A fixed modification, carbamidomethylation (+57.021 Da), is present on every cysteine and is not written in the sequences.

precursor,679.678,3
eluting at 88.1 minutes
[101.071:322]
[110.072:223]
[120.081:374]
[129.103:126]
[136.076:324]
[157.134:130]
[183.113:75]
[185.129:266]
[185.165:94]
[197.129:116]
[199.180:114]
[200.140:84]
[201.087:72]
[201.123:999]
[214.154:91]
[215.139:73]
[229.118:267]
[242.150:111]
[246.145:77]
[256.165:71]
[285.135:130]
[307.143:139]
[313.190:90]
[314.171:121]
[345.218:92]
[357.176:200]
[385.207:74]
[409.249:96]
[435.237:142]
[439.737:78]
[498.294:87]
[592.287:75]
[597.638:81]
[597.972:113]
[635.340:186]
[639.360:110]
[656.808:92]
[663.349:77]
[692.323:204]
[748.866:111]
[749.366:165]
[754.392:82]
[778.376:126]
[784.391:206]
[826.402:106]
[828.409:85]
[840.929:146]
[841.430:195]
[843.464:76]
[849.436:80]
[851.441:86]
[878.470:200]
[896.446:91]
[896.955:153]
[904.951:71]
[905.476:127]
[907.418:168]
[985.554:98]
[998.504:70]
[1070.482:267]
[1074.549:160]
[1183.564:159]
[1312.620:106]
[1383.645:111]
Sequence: DLQLALAELYEDEVKCK (0.99)
Mods: only the fixed ones
Molecular formula: C89H145N21O31S
Calculated mass: 2036.0136 Da
Explained intensity: 63%
Source protein: UBX domain-containing protein 2B (UBXN2B, Q14CS0)
Residues: 26-42
Organism: Homo sapiens
Neutral mass: 2036.012 Da
Identified fragments:
307.143 y2
435.237 y3
663.349 y5
778.376 y6
907.418 y7
1070.482 y8
1183.564 y9
592.287 y9^2+
1312.620 y10
656.808 y10^2+
1383.645 y11
692.323 y11^2+
748.866 y12^2+
784.391 y13^2+
840.929 y14^2+
904.951 y15^2+
229.118 b2
357.176 b3
129.103 y1-18
896.446 y15-17^2+
201.123 a2
157.134 internal LA-28
185.129 internal LA
201.087 internal AE
214.154 internal LQ-28
242.150 internal LQ
256.165 internal ALA
314.171 internal LAE
385.207 internal ALAE
101.071 Imm-Q
136.076 Imm-Y
749.366 y12^2+ M+1
841.430 y14^2+ M+1
896.955 y15-17^2+ M+1

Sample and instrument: The sample under study is from Homo sapiens. Sample details: extract: whole proteome; method: triplex SILAC (light/medium/heavy), basic reversed-phase fractionation, Q Exactive; silac mix: light lenalidomide 1 uM, medium lenalidomide 10 uM, heavy DMSO; fraction: 04. Proteins were proteolysed with trypsin. Frag. method: HCD.